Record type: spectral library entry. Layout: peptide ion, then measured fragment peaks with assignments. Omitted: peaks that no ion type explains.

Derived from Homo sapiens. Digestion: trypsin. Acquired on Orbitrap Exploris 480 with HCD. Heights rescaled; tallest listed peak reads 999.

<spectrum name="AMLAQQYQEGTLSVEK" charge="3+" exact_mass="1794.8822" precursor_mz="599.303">
<peak_list>
  <Peak peak_mz="129.102" h="224" ion="y1-H2O"/>
  <Peak peak_mz="130.086" h="72" ion="y1-NH3"/>
  <Peak peak_mz="136.075" h="999" ion="Imm-Y"/>
  <Peak peak_mz="147.113" h="155" ion="y1"/>
  <Peak peak_mz="175.090" h="613" ion="a2"/>
  <Peak peak_mz="185.129" h="121" ion="internal LA"/>
  <Peak peak_mz="187.107" h="182" ion="internal SV"/>
  <Peak peak_mz="200.103" h="163" ion="internal AQ"/>
  <Peak peak_mz="203.084" h="586" ion="b2"/>
  <Peak peak_mz="257.123" h="120" ion="internal QQ"/>
  <Peak peak_mz="258.144" h="134" ion="y2-H2O"/>
  <Peak peak_mz="276.155" h="159" ion="y2"/>
  <Peak peak_mz="292.128" h="132" ion="internal QY"/>
  <Peak peak_mz="313.187" h="72" ion="internal LAQ"/>
  <Peak peak_mz="316.168" h="253" ion="b3"/>
  <Peak peak_mz="328.159" h="103" ion="internal AQQ"/>
  <Peak peak_mz="375.226" h="99" ion="y3"/>
  <Peak peak_mz="387.205" h="107" ion="b4"/>
  <Peak peak_mz="462.255" h="300" ion="y4"/>
  <Peak peak_mz="515.265" h="77" ion="b5"/>
  <Peak peak_mz="575.338" h="147" ion="y5"/>
  <Peak peak_mz="643.322" h="124" ion="b6"/>
  <Peak peak_mz="676.381" h="89" ion="y6"/>
  <Peak peak_mz="733.407" h="426" ion="y7"/>
  <Peak peak_mz="844.435" h="129" ion="y8-H2O"/>
  <Peak peak_mz="862.448" h="306" ion="y8"/>
  <Peak peak_mz="973.487" h="170" ion="y9-NH3"/>
  <Peak peak_mz="990.512" h="109" ion="y9"/>
  <Peak peak_mz="1153.569" h="91" ion="y10"/>
</peak_list>
</spectrum>
How sure: 0.99